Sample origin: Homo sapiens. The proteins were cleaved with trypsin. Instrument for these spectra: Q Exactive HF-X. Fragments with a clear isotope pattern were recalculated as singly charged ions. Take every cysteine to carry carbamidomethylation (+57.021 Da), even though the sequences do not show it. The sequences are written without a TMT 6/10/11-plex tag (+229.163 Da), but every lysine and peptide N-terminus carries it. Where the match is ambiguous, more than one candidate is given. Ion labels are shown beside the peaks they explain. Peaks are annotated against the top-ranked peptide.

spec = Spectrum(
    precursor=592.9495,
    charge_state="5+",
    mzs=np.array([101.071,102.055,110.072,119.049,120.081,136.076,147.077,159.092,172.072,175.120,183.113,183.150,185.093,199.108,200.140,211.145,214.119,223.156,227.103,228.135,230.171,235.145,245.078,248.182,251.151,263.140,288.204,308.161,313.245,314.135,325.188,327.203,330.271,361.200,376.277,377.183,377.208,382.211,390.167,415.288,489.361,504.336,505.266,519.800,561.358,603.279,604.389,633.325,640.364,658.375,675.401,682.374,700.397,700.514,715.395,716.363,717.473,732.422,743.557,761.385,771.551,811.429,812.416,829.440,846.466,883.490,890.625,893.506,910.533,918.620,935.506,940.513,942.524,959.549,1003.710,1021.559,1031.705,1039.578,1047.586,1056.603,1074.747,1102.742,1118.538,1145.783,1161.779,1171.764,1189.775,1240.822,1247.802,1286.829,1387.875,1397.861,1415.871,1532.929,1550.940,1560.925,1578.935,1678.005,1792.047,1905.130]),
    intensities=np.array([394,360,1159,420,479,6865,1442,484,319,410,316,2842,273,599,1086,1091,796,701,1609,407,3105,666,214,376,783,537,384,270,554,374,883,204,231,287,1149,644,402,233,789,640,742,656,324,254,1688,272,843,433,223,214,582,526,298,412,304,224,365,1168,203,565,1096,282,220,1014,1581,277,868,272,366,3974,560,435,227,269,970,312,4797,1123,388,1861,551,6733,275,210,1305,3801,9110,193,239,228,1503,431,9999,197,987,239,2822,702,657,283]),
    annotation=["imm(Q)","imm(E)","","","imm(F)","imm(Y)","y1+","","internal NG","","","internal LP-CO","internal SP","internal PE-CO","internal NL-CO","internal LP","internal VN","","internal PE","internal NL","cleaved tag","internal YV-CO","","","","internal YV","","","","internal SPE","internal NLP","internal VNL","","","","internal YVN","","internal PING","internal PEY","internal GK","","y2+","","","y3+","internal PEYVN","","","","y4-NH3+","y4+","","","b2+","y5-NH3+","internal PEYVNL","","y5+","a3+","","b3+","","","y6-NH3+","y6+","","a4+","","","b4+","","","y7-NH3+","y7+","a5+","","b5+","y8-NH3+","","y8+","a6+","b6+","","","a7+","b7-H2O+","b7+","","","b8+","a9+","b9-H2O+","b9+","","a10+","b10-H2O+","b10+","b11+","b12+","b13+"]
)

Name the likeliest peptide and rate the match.
- LKAFLASPEYVNLPINGNGKQ (very high, 99%)

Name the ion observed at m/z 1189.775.
The ion b7+ gives the peak at m/z 1189.775; it corresponds to the first 7 residues (LKAFLAS), charge 1+.

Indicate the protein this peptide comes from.
Glutathione S-transferase P (GSTP1, P09211), residues 190 to 210.

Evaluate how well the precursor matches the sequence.
Computed m/z 592.9493, giving +0.3 ppm error.

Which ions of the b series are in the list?
b2, b3, b4, b5, b6, b7, b8, b9, b10, b11, b12 and b13.